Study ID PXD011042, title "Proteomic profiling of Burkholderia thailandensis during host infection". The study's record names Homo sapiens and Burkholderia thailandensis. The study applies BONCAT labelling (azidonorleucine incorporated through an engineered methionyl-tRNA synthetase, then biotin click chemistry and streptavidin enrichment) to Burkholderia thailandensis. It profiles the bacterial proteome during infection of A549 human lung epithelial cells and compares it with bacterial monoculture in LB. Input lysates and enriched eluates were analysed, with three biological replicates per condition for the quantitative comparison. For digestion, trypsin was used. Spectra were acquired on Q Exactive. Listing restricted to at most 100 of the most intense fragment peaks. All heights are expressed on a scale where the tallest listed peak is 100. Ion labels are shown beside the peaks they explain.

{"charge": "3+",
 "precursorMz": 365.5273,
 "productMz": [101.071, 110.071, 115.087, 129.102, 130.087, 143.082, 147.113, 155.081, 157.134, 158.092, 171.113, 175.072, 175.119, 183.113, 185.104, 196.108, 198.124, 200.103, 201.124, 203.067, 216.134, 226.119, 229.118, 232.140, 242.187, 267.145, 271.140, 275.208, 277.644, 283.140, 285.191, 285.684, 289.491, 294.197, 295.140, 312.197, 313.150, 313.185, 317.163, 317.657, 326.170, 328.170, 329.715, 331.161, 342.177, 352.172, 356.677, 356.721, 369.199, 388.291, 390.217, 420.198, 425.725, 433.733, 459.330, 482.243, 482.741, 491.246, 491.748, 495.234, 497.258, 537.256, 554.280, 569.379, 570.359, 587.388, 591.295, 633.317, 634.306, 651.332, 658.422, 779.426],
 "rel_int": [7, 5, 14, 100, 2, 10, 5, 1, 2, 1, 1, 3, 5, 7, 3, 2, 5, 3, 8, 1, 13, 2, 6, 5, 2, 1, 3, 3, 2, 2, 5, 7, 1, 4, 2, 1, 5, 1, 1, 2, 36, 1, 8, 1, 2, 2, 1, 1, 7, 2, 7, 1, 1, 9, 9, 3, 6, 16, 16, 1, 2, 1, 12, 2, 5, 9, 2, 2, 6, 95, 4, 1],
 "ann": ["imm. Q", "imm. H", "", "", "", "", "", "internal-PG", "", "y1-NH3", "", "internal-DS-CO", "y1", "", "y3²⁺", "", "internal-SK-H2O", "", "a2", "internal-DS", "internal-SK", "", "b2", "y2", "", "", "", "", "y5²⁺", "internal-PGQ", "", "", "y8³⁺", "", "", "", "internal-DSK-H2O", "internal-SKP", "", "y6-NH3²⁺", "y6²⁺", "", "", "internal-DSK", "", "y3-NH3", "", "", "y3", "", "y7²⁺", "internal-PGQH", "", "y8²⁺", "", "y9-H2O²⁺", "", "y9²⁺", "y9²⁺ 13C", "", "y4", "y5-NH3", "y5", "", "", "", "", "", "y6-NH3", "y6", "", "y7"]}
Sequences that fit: {"LDSKPGQHGR": 0.99}
Modifications: none
Calculated monoisotopic mass: 1093.5629 Da
Mass error: -2.5 ppm
Explained intensity: 56%
Cleavages seen: 9 of 9
Organism: Burkholderia thailandensis
Neutral mass: 1093.560 Da